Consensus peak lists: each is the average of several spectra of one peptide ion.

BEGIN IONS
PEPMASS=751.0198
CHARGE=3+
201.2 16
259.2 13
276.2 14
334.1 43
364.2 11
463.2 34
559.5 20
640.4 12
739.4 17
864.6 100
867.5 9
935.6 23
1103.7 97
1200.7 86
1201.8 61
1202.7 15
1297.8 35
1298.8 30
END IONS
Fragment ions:
- 559.5: y5
- 864.6: y8
- 935.6: y9
- 1103.7: y11
- 1200.7: y12
- 1297.8: y13
- 334.1: b3
- 463.2: b4
- 739.4: b6
- 867.5: b7
- 640.4: y18³⁺ or y13-H2O²⁺
- 1201.8: y12 13C
- 1298.8: y13 13C
Suggested sequence: DM[+15.9949]AEEFQSPPPAAPAHSLSPR
Conf.: 0.99
Modifications: oxidation on M2
Molecular formula: C97H147N27O33S
Theoretical neutral mass: 2250.0375 Da
Order not shown by the fragments: D1-A3, E5-F6, P11-A12, P14-H16, S17-R21

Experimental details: The material is from Zea mays. Fragmented by HCD. Fragment tolerance: 0.5 m/z.